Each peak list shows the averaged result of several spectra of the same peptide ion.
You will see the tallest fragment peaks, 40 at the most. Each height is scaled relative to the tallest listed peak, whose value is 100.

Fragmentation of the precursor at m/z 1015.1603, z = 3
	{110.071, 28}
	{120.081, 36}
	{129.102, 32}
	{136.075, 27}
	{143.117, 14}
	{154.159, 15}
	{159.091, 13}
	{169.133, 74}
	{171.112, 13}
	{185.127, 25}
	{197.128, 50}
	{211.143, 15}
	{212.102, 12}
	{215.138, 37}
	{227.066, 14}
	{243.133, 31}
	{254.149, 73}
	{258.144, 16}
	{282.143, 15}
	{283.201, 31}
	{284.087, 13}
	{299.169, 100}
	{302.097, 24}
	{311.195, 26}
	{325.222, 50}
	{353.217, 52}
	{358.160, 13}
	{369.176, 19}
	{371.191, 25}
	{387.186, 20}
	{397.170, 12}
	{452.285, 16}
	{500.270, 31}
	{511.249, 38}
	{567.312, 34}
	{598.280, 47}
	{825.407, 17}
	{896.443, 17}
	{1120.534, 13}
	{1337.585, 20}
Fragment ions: y1 +R(+10) at 185.13; y2 +N at 299.17; y4 +PD at 511.25; y5 +S at 598.28; y7 +NI at 825.41; y8 +A at 896.44; y10 +HS at 1120.53; y12 +GC(cam) at 1337.59; b2 +LE at 243.13; b3 +D at 358.16; y2-NH3 at 282.14; b4-H2O at 397.17; a2 at 215.14; int(PVG) at 254.15; int(EDG-H2O) at 284.09; int(EDG) at 302.10; int(PVGV) at 353.22; int(GVVD) at 371.19; int(PVGVV) at 452.29; int(PVGVVD) at 567.31; immonium H at 110.07
Match: LEDGLPVGVVDVVEGLDGC(cam)HSANISPDNR(+10) (fairly high, 90%)
Backbone bonds with an ion: 10 of 28; Source protein: 6-phosphogluconolactonase (pgl, P52697)

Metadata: Species sampled: Escherichia coli. Spectra were acquired by HCD fragmentation.